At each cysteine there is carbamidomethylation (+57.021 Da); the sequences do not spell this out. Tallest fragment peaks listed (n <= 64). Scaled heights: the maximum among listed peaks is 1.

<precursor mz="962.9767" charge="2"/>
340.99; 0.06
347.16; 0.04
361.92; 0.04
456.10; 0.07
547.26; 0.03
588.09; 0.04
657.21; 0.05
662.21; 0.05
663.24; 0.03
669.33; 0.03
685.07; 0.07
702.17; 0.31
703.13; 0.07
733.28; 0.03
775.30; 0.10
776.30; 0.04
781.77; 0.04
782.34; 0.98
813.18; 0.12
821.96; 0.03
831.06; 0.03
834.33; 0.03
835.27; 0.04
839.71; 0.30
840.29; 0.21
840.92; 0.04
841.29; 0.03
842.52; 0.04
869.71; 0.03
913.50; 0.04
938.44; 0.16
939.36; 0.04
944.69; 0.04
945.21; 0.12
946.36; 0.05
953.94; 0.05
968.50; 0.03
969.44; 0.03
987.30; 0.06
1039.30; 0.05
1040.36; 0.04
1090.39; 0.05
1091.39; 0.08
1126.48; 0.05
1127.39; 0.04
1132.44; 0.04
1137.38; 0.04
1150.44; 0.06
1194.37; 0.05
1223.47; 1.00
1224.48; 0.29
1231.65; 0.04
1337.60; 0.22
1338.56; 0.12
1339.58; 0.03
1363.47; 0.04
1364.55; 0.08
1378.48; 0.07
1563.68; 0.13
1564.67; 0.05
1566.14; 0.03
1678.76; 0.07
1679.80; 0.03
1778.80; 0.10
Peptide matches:
1. VFDPENPSTYLDSLSIK 0.99
PTMs: none | Elemental formula: C87H133N19O30 | Matched intensity: 73% | Bonds covered: 12 of 16 | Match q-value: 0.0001 | Source protein: ABC transporter substrate-binding protein (HLI17_22760, A0A7Y2W767) | Position in protein: 418-434 | Order taken from the database: P4-E5, S8-T9, S13-L14, S15-I16
Fragment matches:
ion	m/z
y3	347.16
y5	547.26
y6	662.21
y7	775.30
y8	938.44
y10	1126.48
y11	1223.47
y12	1337.60
y12++	669.33
y14	1563.68
y14++	782.34
y15	1678.76
y15++	839.71
y16++	913.50
b5	588.09
b6	702.17
b9	987.30
b10	1150.44
b12	1378.48
b16	1778.80
b6-NH3	685.07
b9-H2O	969.44
b10-H2O	1132.44
p-H2O++	953.94
b6 isotope	703.13
y7 isotope	776.30
y8 isotope	939.36
y10 isotope	1127.39
y11 isotope	1224.48
y12 isotope	1338.56
y14 isotope	1564.67
y15 isotope	1679.80

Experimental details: The sample was obtained from Rhizobium cf. leguminosarum. Whole-cell lysates in SDS buffer, acetone precipitation, urea/thiourea resuspension, TCEP reduction, chloroacetamide alkylation, overnight trypsin digestion, C18 StageTip cleanup; label-free DDA on LTQ Orbitrap Elite. Recorded for this sample: material: whole cell lysate; treatment: sulfoquinovose. The digest was prepared with trypsin. These are CID spectra acquired on LTQ Orbitrap Elite. Fragment masses are of low resolution, good to about 0.5 m/z.